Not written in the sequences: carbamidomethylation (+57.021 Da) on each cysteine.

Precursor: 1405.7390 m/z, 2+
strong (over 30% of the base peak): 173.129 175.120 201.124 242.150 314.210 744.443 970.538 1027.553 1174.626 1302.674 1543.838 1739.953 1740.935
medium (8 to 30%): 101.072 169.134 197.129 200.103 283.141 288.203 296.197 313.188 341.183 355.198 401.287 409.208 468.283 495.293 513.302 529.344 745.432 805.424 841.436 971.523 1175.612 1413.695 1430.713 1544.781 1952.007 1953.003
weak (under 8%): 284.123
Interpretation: SLLQATGTSPDPVLQQFGPESQQLIR 0.99
Precursor error: +0.9 ppm
Explained intensity: 84%
Bond coverage: 16 of 25
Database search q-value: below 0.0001
Protein's organism: Neurospora crassa
Precursor neutral mass: 2809.463 Da
Order not shown by the fragments: S1-L2, Q4-A5, T6-S9, P10-D11, P12-V13, P19-E20, S21-Q22
Identified fragments:
101.072: immonium Q
169.134: int PV-CO
173.129: a2
175.120: y1
197.129: int PV
200.103: int QA
201.124: b2
242.150: int LQ
284.123: int GPE
288.203: y2
296.197: b3-H2O
313.188: int LQA
314.210: b3
401.287: y3
409.208: int PDPV
495.293: b5-H2O
513.302: b5
529.344: y4
744.443: y6
841.436: b9-H2O
970.538: y8
1027.553: y9
1174.626: y10
1302.674: y11
1413.695: y12-NH3
1430.713: y12
1543.838: y13
1739.953: y15
1952.007: y17
1953.003: y17 13C

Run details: Material from Neurospora crassa was analysed. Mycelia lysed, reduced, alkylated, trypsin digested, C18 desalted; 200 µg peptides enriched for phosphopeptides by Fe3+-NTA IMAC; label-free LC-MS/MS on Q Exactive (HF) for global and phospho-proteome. Sample conditions: strain: FGSC 2489; genotype: wild type; medium: Vogel's salts, pre-grown on 2% sucrose; treatment: cellobiose; dose: 0.5%; time: 2 minute. Digested with trypsin.